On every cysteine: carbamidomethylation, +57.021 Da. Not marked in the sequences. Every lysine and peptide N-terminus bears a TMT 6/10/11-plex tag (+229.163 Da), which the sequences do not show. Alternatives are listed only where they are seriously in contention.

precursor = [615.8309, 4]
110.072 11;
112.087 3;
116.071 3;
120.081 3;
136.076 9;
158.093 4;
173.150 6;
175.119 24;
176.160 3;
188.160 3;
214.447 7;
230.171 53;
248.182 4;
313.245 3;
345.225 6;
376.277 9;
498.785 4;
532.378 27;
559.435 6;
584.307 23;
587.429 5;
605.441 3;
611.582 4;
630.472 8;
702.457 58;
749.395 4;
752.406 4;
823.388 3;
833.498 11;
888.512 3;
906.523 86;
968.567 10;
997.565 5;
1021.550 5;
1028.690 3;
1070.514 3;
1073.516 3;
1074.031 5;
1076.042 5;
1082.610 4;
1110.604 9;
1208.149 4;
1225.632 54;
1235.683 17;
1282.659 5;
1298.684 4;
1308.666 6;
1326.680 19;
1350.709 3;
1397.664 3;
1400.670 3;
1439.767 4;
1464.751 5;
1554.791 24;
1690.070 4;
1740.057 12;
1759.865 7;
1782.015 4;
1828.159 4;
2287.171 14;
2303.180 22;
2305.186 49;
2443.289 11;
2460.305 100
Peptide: KDMYNDTLN(+0.98)GSTEKR
Chance of being right: 0.99
Runners-up: nothing close
Modified residues: deamidation on N9; Formula: C96[13C]12H177N24[15N]3O35S; Intensity explained: 66%; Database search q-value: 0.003; Taxon: Homo sapiens; Precursor neutral mass: 2459.294 Da
Assigned peaks: 2460.305 -> parent, 906.523 -> y6, 702.457 -> b2, 1225.632 -> b6, 230.171 -> intact tag, 532.378 -> y2, 175.119 -> y1, 1554.791 -> b9, 1326.680 -> b7, 1235.683 -> y9, 833.498 -> b3, 136.076 -> imm Y, 1110.604 -> b5, 559.435 -> a1, 1308.666 -> b7-18, 587.429 -> b1, 1021.550 -> y7, 1464.751 -> y11, 1298.684 -> a7, 1439.767 -> b8, 1082.610 -> a5, 498.785 -> b4(2+), 158.093 -> y1-17, 611.582 -> parent-17(4+), 1350.709 -> y10, 888.512 -> y6-18, 112.087 -> imm R-17

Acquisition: The sample material stems from Homo sapiens. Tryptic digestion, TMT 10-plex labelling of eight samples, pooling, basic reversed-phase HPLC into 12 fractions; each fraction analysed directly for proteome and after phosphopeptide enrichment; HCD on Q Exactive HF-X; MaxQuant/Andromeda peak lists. Experimental condition: strain: iPSC line with NKX2-1 GFP and SFTPC tdTomato reporters; material: iPSC-derived alveolar epithelial type 2 cells; genotype: doxycycline-inducible KRAS G12D in AAVS1; extract: whole proteome; tmt mix: doxycycline vs vehicle. Digestion: trypsin. Mass spectrometer used: Q Exactive HF-X. Note that fragments of known charge are reported as if singly charged.